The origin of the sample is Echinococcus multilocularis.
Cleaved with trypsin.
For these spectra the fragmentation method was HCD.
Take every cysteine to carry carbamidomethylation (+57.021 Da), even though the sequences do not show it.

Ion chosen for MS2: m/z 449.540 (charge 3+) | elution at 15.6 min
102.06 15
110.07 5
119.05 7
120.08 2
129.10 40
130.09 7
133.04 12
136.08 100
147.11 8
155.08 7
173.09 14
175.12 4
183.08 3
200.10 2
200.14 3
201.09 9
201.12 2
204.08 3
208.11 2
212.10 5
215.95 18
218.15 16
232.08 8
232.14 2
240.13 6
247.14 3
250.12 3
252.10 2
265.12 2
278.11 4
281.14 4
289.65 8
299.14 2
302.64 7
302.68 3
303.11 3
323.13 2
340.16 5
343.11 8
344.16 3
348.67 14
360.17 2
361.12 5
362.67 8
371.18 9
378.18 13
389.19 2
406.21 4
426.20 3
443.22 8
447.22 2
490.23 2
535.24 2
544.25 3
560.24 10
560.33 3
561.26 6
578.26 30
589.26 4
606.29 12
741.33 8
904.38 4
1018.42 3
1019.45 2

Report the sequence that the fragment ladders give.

With m/z 449.540 and charge 3+, the precursor has a neutral mass of 1345.598 Da.

The y ladder begins at 19.018 (water plus a proton) and is read from the C-terminus:
y1 147.11: +128.09 = K
y2 218.15: +71.04 = A
y3 378.18: +160.03 = C(+57.02)
y5 578.26: +200.08 = a gap that could be A + E
y6 741.33: +163.07 = Y
y7 904.38: +163.05 = Y
y8 1018.42: +114.04 = N
The gap from the last y ion to the whole peptide (MH+) is 328.19, which corresponds to an unassigned stretch

b fragments, read from the N-terminus, starting with one proton (1.007):
b2 201.09: +200.08 = a gap that could be A + E
b4 443.22: +242.13 = a gap that could be E + L/I, or K + N
b5 606.29: +163.07 = Y

Between the cleavages of b 201.09 and y 1018.42, by the precursor mass: 128.10 = K

What the steps support is <200.08>KNYY<200.08>CAK; they leave the rest open.

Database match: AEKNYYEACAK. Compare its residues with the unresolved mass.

- AE: calculated 200.080, observed 200.08
- EA: calculated 200.080, observed 200.08
Its calculated mass is 1345.597 Da, and the precursor gives 1345.598.

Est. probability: 99%
Peak assignments: 102.06 Imm-E, 129.10 y1-H2O, 130.09 y1-NH3, 133.04 Imm-C(cam), 136.08 Imm-Y, 147.11 y1, 173.09 a2, 183.08 b2-H2O, 200.14 y2-H2O, 201.09 b2, 201.12 y2-NH3, 204.08 internal AC-CO, 218.15 y2, 232.08 internal AC, 250.12 internal NY-CO, 278.11 internal NY, 303.11 internal ACA, 343.11 internal EAC-H2O, 360.17 y3-H2O, 361.12 internal EAC, 378.18 y3, 406.21 internal KNY, 426.20 b4-NH3, 443.22 b4, 578.26 y5, 589.26 b5-NH3, 606.29 b5, 741.33 y6, 904.38 y7, 1018.42 y8